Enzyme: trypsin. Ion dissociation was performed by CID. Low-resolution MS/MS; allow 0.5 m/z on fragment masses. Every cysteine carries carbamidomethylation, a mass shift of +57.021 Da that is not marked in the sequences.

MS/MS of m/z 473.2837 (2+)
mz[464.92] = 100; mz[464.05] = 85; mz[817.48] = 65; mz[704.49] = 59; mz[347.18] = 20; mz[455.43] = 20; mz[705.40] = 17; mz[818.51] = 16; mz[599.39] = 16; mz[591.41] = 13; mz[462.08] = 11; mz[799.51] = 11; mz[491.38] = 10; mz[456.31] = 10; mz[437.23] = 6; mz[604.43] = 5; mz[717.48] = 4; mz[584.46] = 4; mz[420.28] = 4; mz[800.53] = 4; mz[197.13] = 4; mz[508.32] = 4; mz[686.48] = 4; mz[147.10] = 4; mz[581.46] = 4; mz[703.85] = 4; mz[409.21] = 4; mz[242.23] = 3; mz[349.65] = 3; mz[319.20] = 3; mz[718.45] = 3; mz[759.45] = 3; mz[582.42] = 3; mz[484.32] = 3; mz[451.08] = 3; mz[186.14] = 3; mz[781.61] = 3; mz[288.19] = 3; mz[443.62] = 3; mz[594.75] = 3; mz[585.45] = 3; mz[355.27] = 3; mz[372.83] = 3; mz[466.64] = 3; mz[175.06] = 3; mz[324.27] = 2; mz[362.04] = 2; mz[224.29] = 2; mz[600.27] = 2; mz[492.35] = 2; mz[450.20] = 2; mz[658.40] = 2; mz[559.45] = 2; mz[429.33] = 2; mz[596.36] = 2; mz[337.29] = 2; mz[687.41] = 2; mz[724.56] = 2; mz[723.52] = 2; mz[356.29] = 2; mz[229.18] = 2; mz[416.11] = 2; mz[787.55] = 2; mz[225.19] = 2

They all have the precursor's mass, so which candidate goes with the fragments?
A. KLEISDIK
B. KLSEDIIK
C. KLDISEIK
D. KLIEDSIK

It's D: KLIEDSIK. Matched ions (b and y): 10 for A, 9 for B, 7 for C and 13 for D.

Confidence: 99%
Fragment matches: 147.10 = y1 | 224.29 = b2-H2O | 337.29 = b3-H2O | 347.18 = y3 | 355.27 = b3 | 462.08 = y4 | 464.05 = parent-H2O++ | 484.32 = b4 | 581.46 = b5-H2O | 591.41 = y5 | 599.39 = b5 | 600.27 = b5 iso1 | 704.49 = y6 | 705.40 = y6 iso1 | 781.61 = b7-H2O | 799.51 = b7 | 817.48 = y7 | 818.51 = y7 iso1